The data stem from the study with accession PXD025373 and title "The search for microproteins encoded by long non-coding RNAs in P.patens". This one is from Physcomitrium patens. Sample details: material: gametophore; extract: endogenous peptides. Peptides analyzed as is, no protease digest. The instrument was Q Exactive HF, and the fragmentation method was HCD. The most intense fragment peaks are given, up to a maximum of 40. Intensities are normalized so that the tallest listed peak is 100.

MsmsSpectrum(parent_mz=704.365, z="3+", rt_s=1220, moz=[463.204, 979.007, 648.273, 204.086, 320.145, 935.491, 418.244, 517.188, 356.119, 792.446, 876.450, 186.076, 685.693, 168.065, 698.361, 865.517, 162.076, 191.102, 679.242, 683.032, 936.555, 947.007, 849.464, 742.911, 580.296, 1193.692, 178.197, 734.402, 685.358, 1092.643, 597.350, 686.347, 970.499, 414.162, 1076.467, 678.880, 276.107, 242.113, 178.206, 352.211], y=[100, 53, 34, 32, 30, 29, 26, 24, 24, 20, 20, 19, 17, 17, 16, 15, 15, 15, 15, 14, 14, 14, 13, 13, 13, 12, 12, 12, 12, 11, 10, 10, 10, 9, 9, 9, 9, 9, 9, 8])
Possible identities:
* GPSGDNVQYTGVATTM[+15.9949]KKLK - 99%
Mods: oxidation on M16
Elemental formula: C90H151N25O31S
Explained intensity: 43%
Backbone bonds with an ion: 12 of 19
Observed mass: 2110.073 Da
Peak identities:
ion	m/z
b_3	242.113
b_5	414.162
y_11(2+)	597.350
y_12(2+)	678.880
prec-CH4SO(3+)	683.032
y_19(3+)	685.358
y_19(3+)+i	685.693
prec-H2O(3+)	698.361
y_13-NH3(2+)	734.402
y_13(2+)	742.911
y_14(2+)	792.446
y_15(2+)	849.464
y_7	865.517
y_17(2+)	935.491
y_8	936.555
y_18-CH4SO(2+)	947.007
y_18-NH3(2+)	970.499
y_18(2+)	979.007
b_11	1076.467
y_10	1092.643
y_11	1193.692